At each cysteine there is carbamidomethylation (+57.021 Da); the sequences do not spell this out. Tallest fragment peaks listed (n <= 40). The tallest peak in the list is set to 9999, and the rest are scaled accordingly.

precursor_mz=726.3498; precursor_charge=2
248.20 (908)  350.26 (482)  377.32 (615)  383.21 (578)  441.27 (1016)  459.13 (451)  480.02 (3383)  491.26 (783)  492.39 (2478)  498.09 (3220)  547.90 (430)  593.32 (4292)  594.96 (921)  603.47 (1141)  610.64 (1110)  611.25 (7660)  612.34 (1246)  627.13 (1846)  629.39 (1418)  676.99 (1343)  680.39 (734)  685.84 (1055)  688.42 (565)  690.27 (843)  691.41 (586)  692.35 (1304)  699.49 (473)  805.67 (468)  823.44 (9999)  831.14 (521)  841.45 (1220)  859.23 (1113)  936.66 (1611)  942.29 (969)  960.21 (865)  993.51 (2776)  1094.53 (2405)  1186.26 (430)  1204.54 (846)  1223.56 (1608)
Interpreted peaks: 248.20: y2 | 377.32: y3 | 441.27: b4-H2O | 459.13: b4 | 492.39: y4 | 547.90: y10 2+ | 593.32: y5 | 603.47: y11-H2O 2+ | 611.25: b6-H2O | 612.34: b6-H2O iso1 | 629.39: b6 | 823.44: y7 | 841.45: b8-H2O | 936.66: y8 | 993.51: y9 | 1094.53: y10 | 1204.54: b11 | 1223.56: y11
Assignment: EVETGLVMTDETK - 95%
Monoisotopic mass: 1450.6861 Da | Mass error: -0.7 ppm | Share of listed intensity explained: 64% | Backbone bonds with an ion: 9 of 12 | Organism: Bacillus subtilis | Precursor neutral mass: 1450.685 Da

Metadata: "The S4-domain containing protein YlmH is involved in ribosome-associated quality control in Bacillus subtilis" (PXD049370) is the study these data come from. The biological material was derived from Bacillus subtilis subsp. subtilis str. 168. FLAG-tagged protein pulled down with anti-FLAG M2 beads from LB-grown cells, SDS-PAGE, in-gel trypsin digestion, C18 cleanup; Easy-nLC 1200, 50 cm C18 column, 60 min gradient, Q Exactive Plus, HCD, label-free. Recorded for this sample: strain: 168; material: cells; medium: LB; extract: anti-FLAG affinity pull-down, in-gel tryptic digest. Cleaved with trypsin. Tandem mass spectra were obtained on Q Exactive Plus. Low-resolution MS/MS; allow 0.5 m/z on fragment masses.